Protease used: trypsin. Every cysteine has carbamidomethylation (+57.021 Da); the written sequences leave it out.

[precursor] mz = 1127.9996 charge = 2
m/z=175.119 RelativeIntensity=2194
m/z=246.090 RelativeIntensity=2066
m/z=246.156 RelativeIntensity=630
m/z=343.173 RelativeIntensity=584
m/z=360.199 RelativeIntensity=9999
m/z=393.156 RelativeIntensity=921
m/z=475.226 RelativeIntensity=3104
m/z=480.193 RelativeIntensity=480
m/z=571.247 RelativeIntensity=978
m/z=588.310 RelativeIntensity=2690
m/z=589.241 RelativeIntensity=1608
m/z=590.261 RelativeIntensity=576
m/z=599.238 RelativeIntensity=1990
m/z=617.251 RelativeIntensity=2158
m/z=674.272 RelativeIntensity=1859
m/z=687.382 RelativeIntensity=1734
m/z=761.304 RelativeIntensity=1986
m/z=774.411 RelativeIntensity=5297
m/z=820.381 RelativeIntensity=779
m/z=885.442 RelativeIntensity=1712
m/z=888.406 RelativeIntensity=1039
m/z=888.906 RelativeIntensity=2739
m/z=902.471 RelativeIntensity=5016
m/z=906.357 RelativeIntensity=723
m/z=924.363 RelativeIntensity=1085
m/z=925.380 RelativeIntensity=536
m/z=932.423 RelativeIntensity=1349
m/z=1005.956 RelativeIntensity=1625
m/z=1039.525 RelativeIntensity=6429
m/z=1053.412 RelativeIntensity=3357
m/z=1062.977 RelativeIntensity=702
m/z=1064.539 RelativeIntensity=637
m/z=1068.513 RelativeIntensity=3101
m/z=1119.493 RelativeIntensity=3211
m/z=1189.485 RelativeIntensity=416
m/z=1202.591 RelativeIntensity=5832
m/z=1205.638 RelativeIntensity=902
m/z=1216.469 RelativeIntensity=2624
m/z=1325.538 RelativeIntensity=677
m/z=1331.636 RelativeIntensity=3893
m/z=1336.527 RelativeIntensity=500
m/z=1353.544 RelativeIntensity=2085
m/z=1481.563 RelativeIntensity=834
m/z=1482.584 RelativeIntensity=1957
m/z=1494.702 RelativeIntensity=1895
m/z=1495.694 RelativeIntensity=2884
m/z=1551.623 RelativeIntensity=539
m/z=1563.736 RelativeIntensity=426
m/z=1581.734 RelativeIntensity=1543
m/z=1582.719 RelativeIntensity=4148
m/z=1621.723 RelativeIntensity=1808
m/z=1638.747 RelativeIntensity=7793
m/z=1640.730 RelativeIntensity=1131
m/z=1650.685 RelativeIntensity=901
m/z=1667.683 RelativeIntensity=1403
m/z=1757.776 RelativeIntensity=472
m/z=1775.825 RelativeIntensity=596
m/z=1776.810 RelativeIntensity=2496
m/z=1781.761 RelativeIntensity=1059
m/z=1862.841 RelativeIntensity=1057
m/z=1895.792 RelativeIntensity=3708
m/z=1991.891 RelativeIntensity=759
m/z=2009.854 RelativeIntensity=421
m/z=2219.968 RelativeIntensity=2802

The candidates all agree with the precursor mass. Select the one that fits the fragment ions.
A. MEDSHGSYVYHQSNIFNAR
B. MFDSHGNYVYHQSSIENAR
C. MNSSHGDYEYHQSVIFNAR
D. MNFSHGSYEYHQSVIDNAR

Candidate D.

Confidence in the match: high
Annotation: {"360.199": "y3", "1638.747": "y14", "1039.525": "y9", "1202.591": "y10", "774.411": "y7", "902.471": "y8", "1331.636": "y11", "1895.792": "b16", "1053.412": "b9", "1119.493": "parent-NH3(2+)", "475.226": "y4", "1495.694": "y12 13C", "588.310": "y5", "1216.469": "b10", "175.119": "y1", "617.251": "b5", "1353.544": "b11", "246.090": "b2", "599.238": "b5-H2O", "761.304": "b7", "1494.702": "y12", "674.272": "b6", "1621.723": "y14-NH3", "687.382": "y6", "885.442": "y8-NH3", "1581.734": "y13", "1667.683": "b14", "924.363": "b8", "1862.841": "y16", "888.406": "y15(2+)", "393.156": "b3", "1650.685": "b14-NH3", "1991.891": "y17-H2O", "906.357": "b8-H2O", "1325.538": "a11", "246.156": "y2", "1775.825": "y15", "343.173": "y3-NH3", "480.193": "b4", "1757.776": "y15-H2O", "1563.736": "y13-H2O", "2009.854": "b17"}